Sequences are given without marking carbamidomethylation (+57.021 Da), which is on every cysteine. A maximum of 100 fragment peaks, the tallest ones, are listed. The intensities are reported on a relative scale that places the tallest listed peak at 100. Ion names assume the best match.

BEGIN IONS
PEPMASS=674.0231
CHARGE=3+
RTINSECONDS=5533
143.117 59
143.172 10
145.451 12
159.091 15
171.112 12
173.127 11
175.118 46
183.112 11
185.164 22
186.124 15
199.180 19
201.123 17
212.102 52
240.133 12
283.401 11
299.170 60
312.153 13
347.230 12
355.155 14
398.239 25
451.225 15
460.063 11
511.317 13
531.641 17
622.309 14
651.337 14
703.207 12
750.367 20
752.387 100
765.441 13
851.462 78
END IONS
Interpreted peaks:
* 143.117 = a2
* 171.112 = b2
* 173.127 = internal VT-28
* 175.118 = y1
* 183.112 = internal VT-18
* 201.123 = internal VT
* 299.170 = b3
* 398.239 = b4
* 451.225 = y3
* 511.317 = b5
* 651.337 = y5
* 752.387 = y6
* 851.462 = y7
Top candidate: GLQVIANMDQVVTSLFER - confident
Mods: none
Formula: C88H146N24O28S
Calculated monoisotopic mass: 2019.0459 Da
Bond coverage: 9 of 17
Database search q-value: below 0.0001
Organism: Phaeodactylum tricornutum
Measured neutral mass: 2019.047 Da
Order not fixed by the main ion series: G1-L2, A6-V11, S14-L15, F16-E17

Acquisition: Origin (species): Phaeodactylum tricornutum. The sample: material: cells. Proteins were cut into peptides with trypsin. Recorded on Q Exactive Plus.